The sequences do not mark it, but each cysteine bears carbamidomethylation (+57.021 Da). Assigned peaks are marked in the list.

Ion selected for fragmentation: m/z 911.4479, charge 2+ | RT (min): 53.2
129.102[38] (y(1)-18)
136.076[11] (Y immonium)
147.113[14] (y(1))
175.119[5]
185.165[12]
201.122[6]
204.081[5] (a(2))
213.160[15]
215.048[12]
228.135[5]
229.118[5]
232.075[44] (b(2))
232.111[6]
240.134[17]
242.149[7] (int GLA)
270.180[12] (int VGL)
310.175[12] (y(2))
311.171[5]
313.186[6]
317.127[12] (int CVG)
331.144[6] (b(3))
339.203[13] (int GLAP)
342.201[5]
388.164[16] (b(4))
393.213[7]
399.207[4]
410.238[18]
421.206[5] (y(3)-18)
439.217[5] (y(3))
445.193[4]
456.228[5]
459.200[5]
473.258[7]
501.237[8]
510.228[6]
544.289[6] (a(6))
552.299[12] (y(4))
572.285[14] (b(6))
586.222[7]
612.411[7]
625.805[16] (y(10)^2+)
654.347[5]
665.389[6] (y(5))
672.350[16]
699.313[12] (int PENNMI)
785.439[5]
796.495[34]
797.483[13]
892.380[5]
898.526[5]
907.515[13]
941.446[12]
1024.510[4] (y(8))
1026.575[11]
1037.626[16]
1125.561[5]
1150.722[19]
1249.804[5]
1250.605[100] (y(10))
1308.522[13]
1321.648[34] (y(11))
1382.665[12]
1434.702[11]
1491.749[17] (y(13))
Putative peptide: ACVGLAPENNMILEYK
Estimated confidence: 99%
Alternatives: none
PTMs: only the fixed ones | Chemical formula: C79H128N20O25S2 | Theoretical neutral mass: 1820.8801 Da | Intensity explained: 53% | Bonds covered: 11 of 15 | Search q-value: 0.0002 | Observed mass: 1820.881 Da | Residues whose order the peaks leave open: A1-C2, P7-E8, N9-M11

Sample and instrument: The sample was digested using trypsin. The mass spectrometer used for acquisition was Q Exactive HF.